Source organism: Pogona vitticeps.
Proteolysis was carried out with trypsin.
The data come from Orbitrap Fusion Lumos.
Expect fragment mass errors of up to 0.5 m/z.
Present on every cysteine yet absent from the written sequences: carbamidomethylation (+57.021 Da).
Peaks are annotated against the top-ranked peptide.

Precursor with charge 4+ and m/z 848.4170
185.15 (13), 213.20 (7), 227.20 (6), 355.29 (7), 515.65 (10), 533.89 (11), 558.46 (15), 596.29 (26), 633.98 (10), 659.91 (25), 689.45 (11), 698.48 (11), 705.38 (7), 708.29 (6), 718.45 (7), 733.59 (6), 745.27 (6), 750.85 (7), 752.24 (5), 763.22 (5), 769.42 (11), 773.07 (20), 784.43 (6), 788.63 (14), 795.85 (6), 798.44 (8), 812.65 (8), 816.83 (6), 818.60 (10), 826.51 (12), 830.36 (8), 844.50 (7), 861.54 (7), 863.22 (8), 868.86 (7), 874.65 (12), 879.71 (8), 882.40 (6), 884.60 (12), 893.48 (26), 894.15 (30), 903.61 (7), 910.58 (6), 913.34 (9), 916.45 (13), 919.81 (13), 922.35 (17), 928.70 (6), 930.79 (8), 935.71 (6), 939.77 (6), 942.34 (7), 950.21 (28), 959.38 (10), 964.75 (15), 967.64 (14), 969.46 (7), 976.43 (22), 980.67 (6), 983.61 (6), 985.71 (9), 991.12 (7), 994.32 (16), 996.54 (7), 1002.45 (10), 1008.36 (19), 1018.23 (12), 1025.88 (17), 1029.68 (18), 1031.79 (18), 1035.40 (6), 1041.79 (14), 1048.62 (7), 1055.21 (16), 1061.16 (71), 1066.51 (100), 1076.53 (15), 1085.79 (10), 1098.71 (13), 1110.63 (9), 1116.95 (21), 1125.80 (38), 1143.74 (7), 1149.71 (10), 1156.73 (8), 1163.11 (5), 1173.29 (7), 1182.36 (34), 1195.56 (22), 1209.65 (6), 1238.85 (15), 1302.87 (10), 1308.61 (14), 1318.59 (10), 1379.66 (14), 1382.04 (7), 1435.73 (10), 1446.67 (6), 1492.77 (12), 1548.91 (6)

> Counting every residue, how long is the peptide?
Length: 31 residues.

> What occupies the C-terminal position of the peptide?
Arginine [R].

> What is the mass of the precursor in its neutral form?
3389.639 Da, which is the difference m/z − 1.00728 multiplied by 4.

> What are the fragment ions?
- y(5), 698.48
- y(6), 769.42
- y(8), 969.46
- y(9), 1066.51
- y(9) 2+, 533.89
- y(10), 1195.56
- y(11), 1308.61
- y(12), 1379.66
- y(13), 1492.77
- y(27) 3+, 983.61
- b(8), 830.36
- b(13), 1318.59
- b(13) 2+, 659.91
- b(14) 2+, 708.29
- b(15) 2+, 773.07
- b(16) 3+, 558.46
- b(17) 2+, 893.48
- b(17) 3+, 596.29
- b(18) 2+, 950.21
- b(18) 3+, 633.98
- b(21) 2+, 1098.71
- b(22) 2+, 1163.11
- y(9)-H2O, 1048.62
- y(20)-H2O 2+, 1149.71
- b(25)-H2O 2+, 1302.87
- b(17)-H2O 2+ or b(9)-NH3, 884.60

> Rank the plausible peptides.
HAAYKAGMASSENPEQLIIALEPEAASIYCR (firm, 99%)

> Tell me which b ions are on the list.
b8, b13, b14, b15, b16, b17, b18, b21 and b22.